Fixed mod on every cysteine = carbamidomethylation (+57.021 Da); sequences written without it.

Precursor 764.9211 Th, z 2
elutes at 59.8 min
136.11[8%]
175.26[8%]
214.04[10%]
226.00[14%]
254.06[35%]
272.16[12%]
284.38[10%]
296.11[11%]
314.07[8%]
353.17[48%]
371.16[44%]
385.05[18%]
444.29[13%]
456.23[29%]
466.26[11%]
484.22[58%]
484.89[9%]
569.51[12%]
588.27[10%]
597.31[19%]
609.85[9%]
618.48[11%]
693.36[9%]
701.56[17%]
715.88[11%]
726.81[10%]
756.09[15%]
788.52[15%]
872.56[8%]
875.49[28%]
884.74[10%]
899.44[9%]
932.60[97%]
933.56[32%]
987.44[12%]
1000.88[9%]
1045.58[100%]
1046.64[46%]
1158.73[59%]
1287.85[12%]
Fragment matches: 175.26: y(1) | 444.29: y(4) | 701.56: y(7) | 788.52: y(8) | 875.49: y(9) | 932.60: y(10) | 1045.58: y(11) | 1158.73: y(12) | 693.36: y(14)²⁺ | 272.16: b(2) | 371.16: b(3) | 484.22: b(4) | 597.31: b(5) | 254.06: b(2)-H2O | 353.17: b(3)-H2O | 466.26: b(4)-H2O | 456.23: a(4) | 569.51: a(5) | 756.09: parent-H2O²⁺ | 933.56: y(10) M+1 | 1046.64: y(11) M+1
Peptide call: (fo)-DKVIIGSSGAELGVR
Confidence in the match: 85%
Modifications: formylation on the N-terminus
Formula: C65H113N19O23
Mass error: +1.3 ppm
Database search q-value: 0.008

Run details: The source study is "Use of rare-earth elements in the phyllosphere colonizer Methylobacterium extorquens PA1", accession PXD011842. Material from Methylorubrum extorquens PA1 was analysed. Conditions of this sample: strain: PA1; material: bacterial cells. Protease for the digest: trypsin. Run on Orbitrap Fusion, fragmented with HCD. Fragment masses are of low resolution, good to about 0.5 m/z.